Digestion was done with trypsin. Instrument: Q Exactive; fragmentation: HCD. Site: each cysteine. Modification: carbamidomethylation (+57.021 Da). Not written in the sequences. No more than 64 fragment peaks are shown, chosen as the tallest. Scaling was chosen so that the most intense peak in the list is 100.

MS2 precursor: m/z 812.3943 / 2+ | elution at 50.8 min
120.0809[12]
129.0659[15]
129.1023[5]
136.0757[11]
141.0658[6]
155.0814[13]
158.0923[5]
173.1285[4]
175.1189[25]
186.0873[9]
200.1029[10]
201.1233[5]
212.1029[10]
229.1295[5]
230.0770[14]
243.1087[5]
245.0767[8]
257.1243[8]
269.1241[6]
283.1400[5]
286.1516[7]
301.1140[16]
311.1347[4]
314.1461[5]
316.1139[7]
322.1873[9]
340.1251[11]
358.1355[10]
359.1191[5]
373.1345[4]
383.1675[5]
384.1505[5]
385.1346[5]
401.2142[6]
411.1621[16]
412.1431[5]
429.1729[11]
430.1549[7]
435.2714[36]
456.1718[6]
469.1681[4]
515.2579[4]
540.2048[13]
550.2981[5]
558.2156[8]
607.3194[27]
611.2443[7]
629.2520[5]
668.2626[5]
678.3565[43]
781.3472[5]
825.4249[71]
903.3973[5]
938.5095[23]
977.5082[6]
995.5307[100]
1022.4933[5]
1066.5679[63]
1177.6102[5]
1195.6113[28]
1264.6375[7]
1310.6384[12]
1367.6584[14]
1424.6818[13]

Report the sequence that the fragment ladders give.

In neutral form, the 2+ precursor at m/z 812.3943 has a mass of 1622.774 Da.

y ions, from the C-terminus, starting at water plus a proton (19.018):
y1 175.1189: +156.1011 = R
y2 322.1873: +147.0684 = F
y3 435.2714: +113.0841 = L/I
y4 550.2981: +115.0267 = D
y5 607.3194: +57.0213 = G
y6 678.3565: +71.0371 = A
y7 825.4249: +147.0684 = F
y8 938.5095: +113.0846 = L/I
y9 995.5307: +57.0212 = G
y10 1066.5679: +71.0372 = A
y11 1195.6113: +129.0434 = E
y12 1310.6384: +115.0271 = D
y13 1367.6584: +57.0200 = G
y14 1424.6818: +57.0234 = G
Mass difference, last y ion to MH+: 199.10 = a gap, perhaps A + Q

b ions: N-terminus first, starting mass one proton (1.007):
b 129.0659: +128.0586 = a gap, perhaps Q, or A + G
b 200.1029: +71.0370 = A
b 257.1243: +57.0214 = G
b 314.1461: +57.0218 = G
b 429.1729: +115.0268 = D
b 558.2156: +129.0427 = E
b 629.2520: +71.0364 = A

Putting the steps together: (128.0586 Da)AGGDEAGLFAGDLFR. This is not a full sequence. Mass does not tell L from I, so L stands for either.

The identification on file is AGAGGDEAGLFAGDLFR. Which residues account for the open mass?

128.0586 = AG (calculated 128.059)
Its calculated mass is 1622.769 Da, and the precursor gives 1622.774.

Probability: 99%
What each peak is:
  175.1189 y1
  322.1873 y2
  435.2714 y3
  550.2981 y4
  607.3194 y5
  678.3565 y6
  825.4249 y7
  938.5095 y8
  995.5307 y9
  1066.5679 y10
  1195.6113 y11
  1310.6384 y12
  1367.6584 y13
  1424.6818 y14
  129.0659 b2
  200.1029 b3
  257.1243 b4
  314.1461 b5
  429.1729 b6
  558.2156 b7
  629.2520 b8
  158.0923 y1-NH3
  1177.6102 y11-H2O
  411.1621 b6-H2O
  540.2048 b7-H2O
  611.2443 b8-H2O
  668.2626 b9-H2O
  781.3472 b10-H2O
  229.1295 a4
  286.1516 a5
  186.0873 internal GAG
  230.0770 internal GGD
  243.1087 internal GAGG
  245.0767 internal DE
  301.1140 internal AGGD
  316.1139 internal DEA
  359.1191 internal GGDE
  373.1345 internal GDEA
  120.0809 immonium F